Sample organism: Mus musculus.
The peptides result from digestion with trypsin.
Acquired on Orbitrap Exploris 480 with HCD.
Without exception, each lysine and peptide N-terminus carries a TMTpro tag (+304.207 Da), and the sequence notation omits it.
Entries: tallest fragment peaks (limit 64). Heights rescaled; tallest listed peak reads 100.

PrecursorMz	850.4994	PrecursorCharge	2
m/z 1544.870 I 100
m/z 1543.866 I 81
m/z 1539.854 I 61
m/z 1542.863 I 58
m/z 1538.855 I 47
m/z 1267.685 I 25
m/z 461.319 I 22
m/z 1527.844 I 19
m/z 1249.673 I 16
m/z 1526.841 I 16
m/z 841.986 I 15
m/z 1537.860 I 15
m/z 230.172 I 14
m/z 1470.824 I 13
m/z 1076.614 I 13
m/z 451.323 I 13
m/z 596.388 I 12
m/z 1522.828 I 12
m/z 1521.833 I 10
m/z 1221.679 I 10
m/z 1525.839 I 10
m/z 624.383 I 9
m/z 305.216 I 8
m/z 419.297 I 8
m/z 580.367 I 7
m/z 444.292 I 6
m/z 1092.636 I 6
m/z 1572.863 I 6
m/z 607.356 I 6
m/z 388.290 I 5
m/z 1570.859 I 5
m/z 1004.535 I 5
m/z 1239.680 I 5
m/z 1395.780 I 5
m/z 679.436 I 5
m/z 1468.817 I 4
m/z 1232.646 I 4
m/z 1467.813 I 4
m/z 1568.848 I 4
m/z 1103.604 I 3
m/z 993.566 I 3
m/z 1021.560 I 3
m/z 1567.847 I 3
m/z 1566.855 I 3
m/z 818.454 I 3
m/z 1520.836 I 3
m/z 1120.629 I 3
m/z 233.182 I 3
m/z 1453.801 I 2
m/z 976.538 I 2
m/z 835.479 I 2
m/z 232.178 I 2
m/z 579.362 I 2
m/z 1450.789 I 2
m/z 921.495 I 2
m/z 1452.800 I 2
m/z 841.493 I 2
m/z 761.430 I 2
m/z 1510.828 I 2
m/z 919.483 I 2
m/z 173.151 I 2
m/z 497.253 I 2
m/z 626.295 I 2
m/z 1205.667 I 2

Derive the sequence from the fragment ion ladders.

For precursor m/z 850.4994 and charge 2+: neutral mass 1698.984 Da.

Here is the y series, read from the C-terminus and starting from water plus a proton (19.018):
y1 451.323: +432.305 = K(+304.21)
y2 580.367: +129.044 = E
y3 679.436: +99.069 = V
y ion 1076.614: +397.178 = an unassigned stretch
y ion 1239.680: +163.066 = Y
Last y -> MH+ (whole peptide): 460.31 = R with the terminal +304.21

With a proton (1.007) as the starting point, the b ladder from the N-terminus reads:
b1 461.319: +460.312 = R with the terminal +304.21
b2 624.383: +163.064 = Y
b ion 835.479: +211.096 = possibly N + P (order not shown)
b ion 1021.560: +186.081 = W
b ion 1120.629: +99.069 = V
b ion 1249.673: +129.044 = E
From the last b ion up to MH+ less water: 432.31 = K(+304.21)

Putting the steps together: RY[211.096 Da]WVEK. This is not a full sequence.

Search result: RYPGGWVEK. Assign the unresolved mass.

211.096 = PGG (calculated 211.096)
The peptide's calculated mass is 1698.970 Da.

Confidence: almost certain
Annotation:
305.22: tag ion
451.32: y1
461.32: b1
497.25: int. PGGWV
580.37: y2
596.39: a2
607.36: b2-NH3
624.38: b2
626.30: int. PGGWVE
679.44: y3
761.43: b4-NH3
818.45: b5-NH3
835.48: b5
841.49: prec-H2O++
841.99: prec-NH3++
993.57: a6
1004.54: b6-NH3
1021.56: b6
1076.61: y7
1092.64: a7
1103.60: b7-NH3
1120.63: b7
1221.68: a8
1232.65: b8-NH3
1239.68: y8
1249.67: b8